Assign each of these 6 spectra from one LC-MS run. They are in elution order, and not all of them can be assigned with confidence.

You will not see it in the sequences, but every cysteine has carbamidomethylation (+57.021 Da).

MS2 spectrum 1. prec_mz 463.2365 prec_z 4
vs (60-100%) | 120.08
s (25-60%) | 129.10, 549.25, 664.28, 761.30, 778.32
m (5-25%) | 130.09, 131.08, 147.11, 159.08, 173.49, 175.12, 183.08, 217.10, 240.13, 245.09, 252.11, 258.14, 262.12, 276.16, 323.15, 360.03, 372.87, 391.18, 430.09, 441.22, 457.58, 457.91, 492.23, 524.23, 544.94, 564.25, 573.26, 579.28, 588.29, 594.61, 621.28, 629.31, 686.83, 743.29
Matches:
* AQEKVHEMEKEHLNK, 0.60
Precursor neutral mass: 1848.917 Da
Ions assigned:
129.10 y1-H2O
130.09 y1-NH3
131.08 y2 2+
147.11 y1
183.08 b2-NH3
579.28 y9 2+

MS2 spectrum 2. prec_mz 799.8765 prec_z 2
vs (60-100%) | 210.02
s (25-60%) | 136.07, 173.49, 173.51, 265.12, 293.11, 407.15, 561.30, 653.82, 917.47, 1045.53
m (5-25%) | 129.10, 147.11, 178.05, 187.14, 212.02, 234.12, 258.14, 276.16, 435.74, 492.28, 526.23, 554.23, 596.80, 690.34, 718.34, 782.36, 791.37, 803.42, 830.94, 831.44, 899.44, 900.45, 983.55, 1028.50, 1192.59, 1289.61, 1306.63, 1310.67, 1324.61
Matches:
* YENFQNLEREEK, 0.99
Calculated monoisotopic mass: 1597.7372 Da
Backbone bonds with an ion: 10 of 11
Precursor neutral mass: 1597.738 Da
Residues the ladder does not order: R9-E10
Ions assigned:
129.10 y1-H2O
136.07 imm(Y)
147.11 y1
258.14 y2-H2O
265.12 a2
276.16 y2
293.11 b2
407.15 b3
526.23 a4
554.23 b4
561.30 y4
596.80 y9 2+
653.82 y10 2+
690.34 y5
718.34 y11 2+
791.37 precursor-NH3 2+
803.42 y6
900.45 y7-NH3
917.47 y7
1028.50 y8-NH3
1045.53 y8
1192.59 y9
1289.61 y10-NH3
1306.63 y10

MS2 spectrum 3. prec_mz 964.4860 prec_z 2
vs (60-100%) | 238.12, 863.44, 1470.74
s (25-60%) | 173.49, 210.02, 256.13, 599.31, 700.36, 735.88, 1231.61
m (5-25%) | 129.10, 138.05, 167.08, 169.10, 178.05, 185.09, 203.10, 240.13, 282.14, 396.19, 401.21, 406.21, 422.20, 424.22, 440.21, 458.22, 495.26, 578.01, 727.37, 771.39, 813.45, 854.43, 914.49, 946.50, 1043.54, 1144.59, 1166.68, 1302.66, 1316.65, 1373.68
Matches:
* TTPSAPAASTETLTPTPER, 0.99
Calculated monoisotopic mass: 1926.9535 Da
Backbone bonds with an ion: 13 of 18
Precursor neutral mass: 1926.957 Da
Residues the ladder does not order: P3-S4, P15-T16, P17-R19
Ions assigned:
169.10 internal-AP
185.09 b2-H2O
203.10 b2
238.12 internal-PSA-H2O
240.13 internal-APA
256.13 internal-PSA
282.14 b3-H2O
401.21 y3
424.22 internal-PSAPA
440.21 b5-H2O
458.22 b5
495.26 internal-PSAPAA
599.31 y5
700.36 y6
727.37 y14-NH3 2+
735.88 y14 2+
771.39 y15 2+
813.45 y7
854.43 y17-H2O 2+
863.44 y17 2+
914.49 y8
1043.54 y9
1144.59 y10
1231.61 y11
1302.66 y12
1373.68 y13
1470.74 y14

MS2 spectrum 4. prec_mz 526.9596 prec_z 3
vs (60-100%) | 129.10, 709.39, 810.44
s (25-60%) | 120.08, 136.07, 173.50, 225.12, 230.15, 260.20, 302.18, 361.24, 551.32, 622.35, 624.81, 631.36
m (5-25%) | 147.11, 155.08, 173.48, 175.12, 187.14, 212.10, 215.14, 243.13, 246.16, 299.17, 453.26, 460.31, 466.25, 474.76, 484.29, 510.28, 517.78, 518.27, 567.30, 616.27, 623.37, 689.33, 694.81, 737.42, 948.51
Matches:
* GKQGLFPNNYVTKI, 0.99
Calculated monoisotopic mass: 1577.8566 Da
Backbone bonds with an ion: 7 of 13
Precursor neutral mass: 1577.857 Da
Residues the ladder does not order: G1-L5, P7-N8, K13-I14
Ions assigned:
120.08 imm(F)
136.07 imm(Y)
260.20 y2
299.17 internal-QGL
361.24 y3
460.31 y4
466.25 y8-NH3 2+
474.76 y8 2+
484.29 b5
623.37 y5
631.36 b6
737.42 y6
948.51 y8

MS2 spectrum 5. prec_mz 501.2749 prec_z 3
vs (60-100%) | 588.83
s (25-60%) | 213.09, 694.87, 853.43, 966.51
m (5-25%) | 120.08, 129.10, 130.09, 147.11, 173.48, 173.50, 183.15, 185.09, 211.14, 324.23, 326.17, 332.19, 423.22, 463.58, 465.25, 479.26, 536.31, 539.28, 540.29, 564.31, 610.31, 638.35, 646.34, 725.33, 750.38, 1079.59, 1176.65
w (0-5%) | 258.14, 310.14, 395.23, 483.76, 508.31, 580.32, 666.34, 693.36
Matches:
* LPDPLLKDMFGQK, 0.99
Calculated monoisotopic mass: 1500.8010 Da
Backbone bonds with an ion: 11 of 12
Precursor neutral mass: 1500.803 Da
Residues the ladder does not order: G11-Q12
Ions assigned:
120.08 imm(F)
129.10 y1-H2O
130.09 y1-NH3
147.11 y1
183.15 a2
185.09 internal-PD-CO
211.14 b2
213.09 internal-PD
258.14 y2-NH3
310.14 internal-PDP
324.23 internal-PLL
326.17 b3
332.19 y3
395.23 a4
423.22 b4
463.58 y12 3+
479.26 y4
483.76 y8 2+
508.31 a5
536.31 b5
580.32 y10-NH3 2+
588.83 y10 2+
610.31 y5
646.34 y11 2+
694.87 y12 2+
725.33 y6
853.43 y7
966.51 y8
1079.59 y9
1176.65 y10

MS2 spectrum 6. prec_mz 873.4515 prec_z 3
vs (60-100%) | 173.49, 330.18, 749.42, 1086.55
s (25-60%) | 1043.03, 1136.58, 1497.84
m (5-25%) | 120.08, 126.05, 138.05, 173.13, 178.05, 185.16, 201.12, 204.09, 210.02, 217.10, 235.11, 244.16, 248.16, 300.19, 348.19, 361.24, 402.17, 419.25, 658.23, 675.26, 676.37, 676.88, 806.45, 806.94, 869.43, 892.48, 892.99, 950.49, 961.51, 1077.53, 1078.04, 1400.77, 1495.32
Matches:
* FSLVSGEDTANPPVIDKMEVQLTK, 0.90
Calculated monoisotopic mass: 2617.3309 Da
Backbone bonds with an ion: 10 of 23
Precursor neutral mass: 2617.333 Da
Residues the ladder does not order: F1-S2, G6-D8, T9-A10, P13-Q21, T23-K24
Ions assigned:
120.08 imm(F)
173.13 internal-SL-CO
201.12 internal-SL
217.10 b2-H2O
235.11 b2
248.16 y2
300.19 internal-SLV
330.18 b3-H2O
348.19 b3
361.24 y3
402.17 internal-DTAN
749.42 y13 2+
806.45 y14 2+
892.48 y16 2+
892.99 y16 2+ iso1
1043.03 y19 2+
1077.53 y20-H2O 2+
1078.04 y20-NH3 2+
1086.55 y20 2+
1400.77 y12
1497.84 y13

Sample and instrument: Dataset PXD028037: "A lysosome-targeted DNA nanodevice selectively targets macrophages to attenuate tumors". The specimen is from Mus musculus. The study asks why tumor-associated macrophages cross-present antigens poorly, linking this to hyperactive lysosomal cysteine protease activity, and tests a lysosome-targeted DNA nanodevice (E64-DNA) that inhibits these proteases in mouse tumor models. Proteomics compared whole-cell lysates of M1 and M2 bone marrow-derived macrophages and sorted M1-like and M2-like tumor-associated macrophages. The protease here was trypsin. Fragmentation was carried out by HCD, with Orbitrap Fusion Lumos as the instrument.